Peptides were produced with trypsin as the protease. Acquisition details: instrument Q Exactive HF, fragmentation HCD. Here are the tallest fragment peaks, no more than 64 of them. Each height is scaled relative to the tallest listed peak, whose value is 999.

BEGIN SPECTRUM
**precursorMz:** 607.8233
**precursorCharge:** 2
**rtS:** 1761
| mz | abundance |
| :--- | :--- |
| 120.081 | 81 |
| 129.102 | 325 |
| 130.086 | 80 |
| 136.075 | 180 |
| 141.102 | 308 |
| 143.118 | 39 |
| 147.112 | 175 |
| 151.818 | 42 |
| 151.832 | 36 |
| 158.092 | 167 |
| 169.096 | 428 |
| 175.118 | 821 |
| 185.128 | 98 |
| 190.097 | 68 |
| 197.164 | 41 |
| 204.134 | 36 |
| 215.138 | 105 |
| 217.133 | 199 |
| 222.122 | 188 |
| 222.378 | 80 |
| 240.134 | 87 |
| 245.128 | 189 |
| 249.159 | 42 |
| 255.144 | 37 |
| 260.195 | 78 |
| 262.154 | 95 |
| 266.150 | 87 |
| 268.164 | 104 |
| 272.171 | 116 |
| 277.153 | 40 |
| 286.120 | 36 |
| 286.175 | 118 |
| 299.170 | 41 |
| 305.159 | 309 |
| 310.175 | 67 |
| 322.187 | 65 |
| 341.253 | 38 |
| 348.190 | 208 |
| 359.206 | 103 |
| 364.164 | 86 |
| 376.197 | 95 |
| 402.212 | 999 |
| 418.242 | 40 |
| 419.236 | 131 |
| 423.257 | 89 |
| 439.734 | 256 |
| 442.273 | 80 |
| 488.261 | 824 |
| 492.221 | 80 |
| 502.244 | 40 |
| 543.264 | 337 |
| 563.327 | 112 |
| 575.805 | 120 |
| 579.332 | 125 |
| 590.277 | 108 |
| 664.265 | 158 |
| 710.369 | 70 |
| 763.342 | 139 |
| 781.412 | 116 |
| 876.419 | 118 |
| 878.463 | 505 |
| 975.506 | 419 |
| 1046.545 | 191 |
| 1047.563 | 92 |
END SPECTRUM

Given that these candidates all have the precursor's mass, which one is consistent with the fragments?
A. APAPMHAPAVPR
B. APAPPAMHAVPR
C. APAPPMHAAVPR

(B)
The counts of b and y ions that match are 10 for A, 13 for B and 11 for C.

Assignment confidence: 99%
Assigned peaks: y9++ at 488.261, y1 at 175.118, y8 at 878.463, b2 at 169.096, y9 at 975.506, a2 at 141.102, y8++ at 439.734, y10 at 1046.545, b3-H2O at 222.122, y1-NH3 at 158.092, y5 at 579.332, y2 at 272.171, y7 at 781.412, int AVP at 268.164, int PAP at 266.150, b3 at 240.134, y4 at 442.273, y6 at 710.369, y2-NH3 at 255.144